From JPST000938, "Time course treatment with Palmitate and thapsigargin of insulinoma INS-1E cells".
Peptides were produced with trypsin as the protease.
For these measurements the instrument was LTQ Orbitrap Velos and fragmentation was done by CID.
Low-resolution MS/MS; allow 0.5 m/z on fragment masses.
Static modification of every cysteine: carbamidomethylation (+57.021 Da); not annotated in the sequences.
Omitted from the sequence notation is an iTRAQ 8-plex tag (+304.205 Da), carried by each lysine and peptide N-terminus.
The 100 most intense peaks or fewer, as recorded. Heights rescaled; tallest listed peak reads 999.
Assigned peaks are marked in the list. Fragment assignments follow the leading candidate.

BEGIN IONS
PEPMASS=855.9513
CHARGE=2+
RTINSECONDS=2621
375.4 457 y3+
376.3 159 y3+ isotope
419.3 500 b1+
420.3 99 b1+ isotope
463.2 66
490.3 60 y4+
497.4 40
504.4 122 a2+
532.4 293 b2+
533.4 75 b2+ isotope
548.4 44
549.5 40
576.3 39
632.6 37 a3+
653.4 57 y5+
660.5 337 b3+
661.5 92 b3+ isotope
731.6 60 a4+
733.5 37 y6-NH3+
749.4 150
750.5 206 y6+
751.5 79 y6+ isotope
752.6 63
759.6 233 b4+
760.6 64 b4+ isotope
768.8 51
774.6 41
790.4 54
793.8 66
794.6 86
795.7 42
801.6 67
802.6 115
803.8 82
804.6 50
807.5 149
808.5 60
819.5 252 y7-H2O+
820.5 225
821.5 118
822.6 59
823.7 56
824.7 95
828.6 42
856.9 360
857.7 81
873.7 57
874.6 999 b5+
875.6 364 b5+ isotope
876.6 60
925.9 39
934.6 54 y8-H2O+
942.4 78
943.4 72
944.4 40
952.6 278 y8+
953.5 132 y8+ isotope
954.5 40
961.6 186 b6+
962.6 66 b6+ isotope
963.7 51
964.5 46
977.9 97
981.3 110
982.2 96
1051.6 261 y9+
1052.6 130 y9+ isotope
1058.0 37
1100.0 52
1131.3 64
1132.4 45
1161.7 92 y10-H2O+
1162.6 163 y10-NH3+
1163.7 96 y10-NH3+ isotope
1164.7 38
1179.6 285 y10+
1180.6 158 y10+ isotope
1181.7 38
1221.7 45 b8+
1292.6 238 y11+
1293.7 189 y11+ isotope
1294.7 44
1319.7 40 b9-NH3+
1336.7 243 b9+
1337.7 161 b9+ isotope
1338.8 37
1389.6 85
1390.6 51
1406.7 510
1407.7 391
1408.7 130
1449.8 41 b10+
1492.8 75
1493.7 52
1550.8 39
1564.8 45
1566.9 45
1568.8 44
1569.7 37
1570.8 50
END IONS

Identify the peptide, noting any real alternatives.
{"NIQVDSPYDISR": 0.99}

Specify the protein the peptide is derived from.
Dolichyl-diphosphooligosaccharide--protein glycosyltransferase subunit 1 (Rpn1, P07153, Rattus norvegicus), residues 378 to 389.

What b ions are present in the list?
b1, b2, b3, b4, b5, b6, b8, b9 and b10.

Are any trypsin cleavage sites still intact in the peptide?
There are none.